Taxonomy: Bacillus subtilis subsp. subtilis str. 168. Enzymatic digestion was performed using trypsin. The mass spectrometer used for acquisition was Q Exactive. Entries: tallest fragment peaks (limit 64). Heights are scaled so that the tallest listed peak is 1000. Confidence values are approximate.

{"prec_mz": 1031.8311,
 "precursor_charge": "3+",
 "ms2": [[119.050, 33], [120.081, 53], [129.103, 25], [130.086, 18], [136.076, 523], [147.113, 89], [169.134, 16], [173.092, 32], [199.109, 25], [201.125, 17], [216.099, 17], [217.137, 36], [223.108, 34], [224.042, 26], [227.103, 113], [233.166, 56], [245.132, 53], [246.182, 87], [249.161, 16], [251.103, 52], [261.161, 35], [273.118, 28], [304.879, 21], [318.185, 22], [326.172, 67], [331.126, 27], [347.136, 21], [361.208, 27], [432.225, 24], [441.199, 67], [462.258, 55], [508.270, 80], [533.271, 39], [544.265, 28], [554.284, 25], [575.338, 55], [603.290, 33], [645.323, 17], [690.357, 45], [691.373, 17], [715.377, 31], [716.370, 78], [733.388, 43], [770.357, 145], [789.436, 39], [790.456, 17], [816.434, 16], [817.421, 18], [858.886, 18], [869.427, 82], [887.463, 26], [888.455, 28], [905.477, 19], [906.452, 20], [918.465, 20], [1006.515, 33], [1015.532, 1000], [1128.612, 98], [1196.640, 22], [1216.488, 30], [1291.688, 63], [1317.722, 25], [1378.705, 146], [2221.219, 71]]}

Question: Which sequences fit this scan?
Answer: LFGNTSITATSETDNYSYIPEVDLTDVK
Posterior probability: 99%

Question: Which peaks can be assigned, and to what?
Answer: imm(F) 120.081, y1-H2O 129.103, y1-NH3 130.086, imm(Y) 136.076, y1 147.113, TA internal 173.092, PE-CO internal 199.109, SI internal 201.125, NT internal 216.099, YS-CO internal 223.108, PE internal 227.103, a2 233.166, y2 246.182, YS internal 251.103, b2 261.161, GNT internal 273.118, b3 318.185, PEV internal 326.172, TDN internal 331.126, y3 361.208, b4 432.225, PEVD internal 441.199, y4 462.258, y9++ 508.270, b5 533.271, PEVDL internal 554.284, y5 575.338, y6 690.357, b7-H2O 715.377, b7-NH3 716.370, b7 733.388, y7 789.436, b8-H2O 816.434, b8-NH3 817.421, b9-H2O 887.463, b9-NH3 888.455, b9 905.477, y8 918.465, b10 1006.515, y9 1015.532, y10 1128.612, y11 1291.688, y12 1378.705